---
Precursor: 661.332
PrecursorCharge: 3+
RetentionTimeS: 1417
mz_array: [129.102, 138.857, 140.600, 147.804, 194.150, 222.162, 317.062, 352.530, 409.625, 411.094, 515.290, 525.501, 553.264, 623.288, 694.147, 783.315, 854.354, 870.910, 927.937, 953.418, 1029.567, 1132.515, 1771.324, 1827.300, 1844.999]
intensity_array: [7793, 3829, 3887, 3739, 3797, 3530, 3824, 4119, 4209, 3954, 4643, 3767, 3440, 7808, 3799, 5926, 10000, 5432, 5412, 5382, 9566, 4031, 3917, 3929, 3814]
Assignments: 854.354 y7; 1029.567 b9; 623.288 y5; 129.102 y1-H2O; 783.315 y6; 870.910 y15++; 953.418 y8; 515.290 b9++
Shortlist:
#1 KITRTQTAEVAC[Carbamidomethyl]TC[Carbamidomethyl]QSK (prob. 90%)
Mods: carbamidomethylation on C12 and carbamidomethylation on C14
Intensity explained: 46%
Bond coverage: 5 of 16
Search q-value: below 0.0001
Taxon: Trichoplusia ni
Residues whose order the peaks leave open: K1-I2, T3-E9, T13-K17

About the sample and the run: Organism(s): Trichoplusia ni. Experimental condition: strain: High Five cells; material: purified recombinant human UBR4/KCMF1/CALM1 complex with copurified insect proteins; extract: HisTrap affinity and size-exclusion purification. The peptides result from digestion with trypsin. Instrument: Orbitrap Exploris 480; fragmentation: HCD.